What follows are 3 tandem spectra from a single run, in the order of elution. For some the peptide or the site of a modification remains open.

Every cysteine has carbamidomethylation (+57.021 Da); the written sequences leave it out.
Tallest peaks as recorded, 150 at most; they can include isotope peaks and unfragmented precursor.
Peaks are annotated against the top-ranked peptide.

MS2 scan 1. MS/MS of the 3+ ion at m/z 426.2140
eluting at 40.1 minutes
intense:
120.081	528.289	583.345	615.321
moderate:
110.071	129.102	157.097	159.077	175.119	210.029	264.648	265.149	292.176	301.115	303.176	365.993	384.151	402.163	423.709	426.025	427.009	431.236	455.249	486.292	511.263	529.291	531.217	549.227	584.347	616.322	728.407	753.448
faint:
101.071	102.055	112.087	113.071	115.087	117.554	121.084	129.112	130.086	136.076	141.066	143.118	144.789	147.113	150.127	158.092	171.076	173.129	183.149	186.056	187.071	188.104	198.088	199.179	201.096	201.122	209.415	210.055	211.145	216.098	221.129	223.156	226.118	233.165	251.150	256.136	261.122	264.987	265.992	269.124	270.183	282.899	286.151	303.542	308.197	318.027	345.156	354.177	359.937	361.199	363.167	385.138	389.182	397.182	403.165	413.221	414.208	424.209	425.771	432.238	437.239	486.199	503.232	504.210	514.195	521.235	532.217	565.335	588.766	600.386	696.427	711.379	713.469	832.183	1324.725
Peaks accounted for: 101.071 [imm. Q], 112.087 [imm. R-17], 120.081 [imm. F], 121.084 [imm. F+i], 129.112 [imm. R], 158.092 [y1-17], 159.077 [a2], 173.129 [int(IS-28)], 175.119 [y1], 187.071 [b2], 188.104 [int(NT-28)], 198.088 [int(NT-18)], 201.122 [int(IS)], 216.098 [int(NT)], 226.118 [int(PQ)], 256.136 [y4-17^2], 264.648 [y4^2], 265.149 [y4^2+i], 286.151 [y2-17], 301.115 [b3], 303.176 [y2], 345.156 [int(NTF-18)], 354.177 [int(PQQ)], 363.167 [int(NTF)], 384.151 [b4-18], 385.138 [b4-17], 402.163 [b4], 403.165 [b4+i], 414.208 [y3-17], 431.236 [y3], 432.238 [y3+i], 511.263 [y4-17], 521.235 [a5], 528.289 [y4], 529.291 [y4+i], 531.217 [b5-18], 532.217 [b5-18+i], 549.227 [b5], 615.321 [y5], 616.322 [y5+i], 711.379 [y6-17], 728.407 [y6]
ID: N(+0.98)ANTFISPQQR
Match confidence: 98%
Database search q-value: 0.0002
Order taken from the database: N1-A2

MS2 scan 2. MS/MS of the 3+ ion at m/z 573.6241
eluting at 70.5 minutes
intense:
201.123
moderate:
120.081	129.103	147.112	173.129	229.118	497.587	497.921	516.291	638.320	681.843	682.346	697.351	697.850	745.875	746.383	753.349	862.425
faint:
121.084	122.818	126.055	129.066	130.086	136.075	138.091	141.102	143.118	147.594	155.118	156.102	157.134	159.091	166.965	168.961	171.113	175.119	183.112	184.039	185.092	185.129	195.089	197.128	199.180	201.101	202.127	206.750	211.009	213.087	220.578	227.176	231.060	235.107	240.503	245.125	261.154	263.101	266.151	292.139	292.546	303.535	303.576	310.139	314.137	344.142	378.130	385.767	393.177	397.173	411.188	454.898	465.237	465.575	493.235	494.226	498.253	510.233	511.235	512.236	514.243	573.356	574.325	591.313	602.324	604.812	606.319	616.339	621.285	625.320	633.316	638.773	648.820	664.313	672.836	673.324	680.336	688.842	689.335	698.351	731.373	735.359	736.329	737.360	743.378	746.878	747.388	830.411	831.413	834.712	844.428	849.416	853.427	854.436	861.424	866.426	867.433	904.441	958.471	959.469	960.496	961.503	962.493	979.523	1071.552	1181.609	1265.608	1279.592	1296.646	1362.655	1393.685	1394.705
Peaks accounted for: 129.103 [y1-18], 130.086 [y1-17], 147.112 [y1], 185.092 [int(PD-28)], 199.180 [int(LL-28)], 201.123 [a2], 202.127 [a2+i], 213.087 [int(PD)], 227.176 [int(LL)], 229.118 [b2], 261.154 [y2], 310.139 [int(PPD)], 314.137 [int(PDT)], 411.188 [int(PPDT)], 465.237 [y12^3], 465.575 [y12^3+i], 497.587 [y13^3], 497.921 [y13^3+i], 498.253 [y13^3+2i], 512.236 [int(PPDTT)], 591.313 [y10^2], 616.339 [y5], 621.285 [b6-18], 625.320 [int(PPDTTL)], 648.820 [y11^2], 688.842 [y12-17^2], 697.351 [y12^2], 697.850 [y12^2+i], 698.351 [y12^2+2i], 736.329 [y6-17], 737.360 [y13-17^2], 745.875 [y13^2], 746.383 [y13^2+i], 746.878 [y13^2+2i], 753.349 [y6], 849.416 [y7-17], 853.427 [b8], 854.436 [b8+i], 866.426 [y7], 867.433 [y7+i], 962.493 [y8-17], 979.523 [y8], 1181.609 [y10], 1279.592 [y11-17], 1296.646 [y11], 1393.685 [y12]
ID: DLPPDTTLLDLQNNK plus a sodium ion in place of a proton (+21.982 Da), site not determined
Match confidence: 90%

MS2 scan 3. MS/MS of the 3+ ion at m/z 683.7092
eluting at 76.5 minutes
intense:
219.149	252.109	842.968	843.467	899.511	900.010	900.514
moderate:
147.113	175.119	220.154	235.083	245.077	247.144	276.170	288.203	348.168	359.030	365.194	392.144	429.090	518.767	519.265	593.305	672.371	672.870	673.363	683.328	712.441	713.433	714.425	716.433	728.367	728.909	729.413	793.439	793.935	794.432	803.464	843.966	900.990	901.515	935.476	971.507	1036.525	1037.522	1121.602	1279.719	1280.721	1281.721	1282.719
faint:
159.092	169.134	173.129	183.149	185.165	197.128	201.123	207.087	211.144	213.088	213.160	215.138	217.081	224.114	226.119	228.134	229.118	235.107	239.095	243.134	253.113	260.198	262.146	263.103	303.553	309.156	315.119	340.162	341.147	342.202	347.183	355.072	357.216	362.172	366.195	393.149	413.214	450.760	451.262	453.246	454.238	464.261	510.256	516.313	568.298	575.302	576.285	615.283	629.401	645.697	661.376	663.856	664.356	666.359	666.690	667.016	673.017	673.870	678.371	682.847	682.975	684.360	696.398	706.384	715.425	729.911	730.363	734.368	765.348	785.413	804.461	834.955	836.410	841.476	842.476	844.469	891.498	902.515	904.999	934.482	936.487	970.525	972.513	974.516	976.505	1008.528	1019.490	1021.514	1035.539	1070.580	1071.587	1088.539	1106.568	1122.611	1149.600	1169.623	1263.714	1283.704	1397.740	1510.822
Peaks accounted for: nothing assigned
ID: not identified

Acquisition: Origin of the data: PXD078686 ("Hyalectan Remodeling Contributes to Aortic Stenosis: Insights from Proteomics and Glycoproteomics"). This sample is of Homo sapiens origin. Human aortic valve leaflets from heart transplant donors (controls) and from patients with calcific aortic valve disease, the latter split into noncalcified and calcified regions, were profiled by extracellular matrix proteomics to study hyalectan remodelling. This dataset holds the guanidine hydrochloride (core matrisome) extracts. Recorded for this sample: material: aortic valve leaflet; extract: 4 M guanidine hydrochloride extract (core matrisome), deglycosylated. Digestion protease: trypsin. Fragmentation by HCD; spectra measured on Q Exactive HF.